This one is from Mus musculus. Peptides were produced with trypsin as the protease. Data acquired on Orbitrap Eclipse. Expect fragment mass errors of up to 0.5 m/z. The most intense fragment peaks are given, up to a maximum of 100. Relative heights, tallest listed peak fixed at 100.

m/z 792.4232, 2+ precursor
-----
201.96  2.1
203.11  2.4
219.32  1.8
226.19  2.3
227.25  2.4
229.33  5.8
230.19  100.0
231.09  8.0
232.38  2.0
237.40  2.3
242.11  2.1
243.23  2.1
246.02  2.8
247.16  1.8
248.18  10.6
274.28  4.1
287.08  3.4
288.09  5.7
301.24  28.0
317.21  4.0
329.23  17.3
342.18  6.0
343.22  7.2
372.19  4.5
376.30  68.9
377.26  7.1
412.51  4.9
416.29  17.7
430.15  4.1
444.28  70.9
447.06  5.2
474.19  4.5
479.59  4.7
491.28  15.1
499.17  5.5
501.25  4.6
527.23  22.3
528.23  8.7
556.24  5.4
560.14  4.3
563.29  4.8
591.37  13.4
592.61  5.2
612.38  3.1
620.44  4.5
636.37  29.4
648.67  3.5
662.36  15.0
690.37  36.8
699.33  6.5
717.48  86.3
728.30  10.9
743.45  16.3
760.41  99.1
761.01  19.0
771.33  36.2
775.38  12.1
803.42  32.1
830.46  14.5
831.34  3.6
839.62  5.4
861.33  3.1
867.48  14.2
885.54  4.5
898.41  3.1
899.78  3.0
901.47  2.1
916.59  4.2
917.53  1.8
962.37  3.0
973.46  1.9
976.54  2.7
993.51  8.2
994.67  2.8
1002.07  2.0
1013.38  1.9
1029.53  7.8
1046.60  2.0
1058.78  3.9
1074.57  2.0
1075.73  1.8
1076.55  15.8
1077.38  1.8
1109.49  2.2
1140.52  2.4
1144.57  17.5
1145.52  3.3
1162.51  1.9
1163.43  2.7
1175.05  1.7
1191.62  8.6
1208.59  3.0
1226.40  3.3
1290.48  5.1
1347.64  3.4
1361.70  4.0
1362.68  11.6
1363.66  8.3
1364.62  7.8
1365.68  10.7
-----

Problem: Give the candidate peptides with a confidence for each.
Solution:
1. (tmt)-VDM(ox)YLPEDK(tmt), 99%

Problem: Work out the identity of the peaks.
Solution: 301.24 = a(1) | 329.23 = b(1) | 376.30 = y(1) | 377.26 = y(1) isotope | 416.29 = a(2) | 444.28 = b(2) | 491.28 = y(2) | 563.29 = a(3) | 591.37 = b(3) | 620.44 = y(3) | 699.33 = y(4)-H2O | 717.48 = y(4) | 830.46 = y(5) | 831.34 = y(5) isotope | 867.48 = b(5) | 976.54 = y(6)-NH3 | 993.51 = y(6) | 994.67 = y(6) isotope | 1076.55 = b(7)-NH3 | 1077.38 = b(7)-NH3 isotope | 1140.52 = y(7) | 1208.59 = b(8)